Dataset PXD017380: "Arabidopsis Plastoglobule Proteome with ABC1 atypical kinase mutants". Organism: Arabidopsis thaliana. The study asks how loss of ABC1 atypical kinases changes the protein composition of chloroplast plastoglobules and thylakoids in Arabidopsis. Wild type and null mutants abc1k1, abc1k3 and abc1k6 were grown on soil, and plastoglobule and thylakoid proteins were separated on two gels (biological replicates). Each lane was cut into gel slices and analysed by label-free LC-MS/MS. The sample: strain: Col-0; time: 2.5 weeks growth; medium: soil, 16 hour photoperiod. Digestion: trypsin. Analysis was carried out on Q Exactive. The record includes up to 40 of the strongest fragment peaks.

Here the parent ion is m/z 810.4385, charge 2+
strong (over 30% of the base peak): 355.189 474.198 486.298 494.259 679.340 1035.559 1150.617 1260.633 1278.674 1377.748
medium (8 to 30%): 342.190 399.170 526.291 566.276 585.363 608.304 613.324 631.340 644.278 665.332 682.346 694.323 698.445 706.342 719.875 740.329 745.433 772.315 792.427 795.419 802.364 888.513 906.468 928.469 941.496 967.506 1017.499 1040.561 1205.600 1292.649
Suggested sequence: ELVQDFW[Trp->Kynurenin]LVIEPK
How sure: probable, 90%
Alternatives: none found
PTMs: oxidation to kynurenine on W7; Chemical formula: C77H118N16O22; Theoretical neutral mass: 1618.8607 Da; Error: +1.1 ppm; Intensity explained: 33%; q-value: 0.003; Order taken from the database: E1-L2, D5-F6, I10-K13
Fragment ions: 486.298 y4 | 585.363 y5 | 698.445 y6 | 888.513 y7 | 1150.617 y9 | 1278.674 y10 | 1377.748 y11 | 1017.499 b8-H2O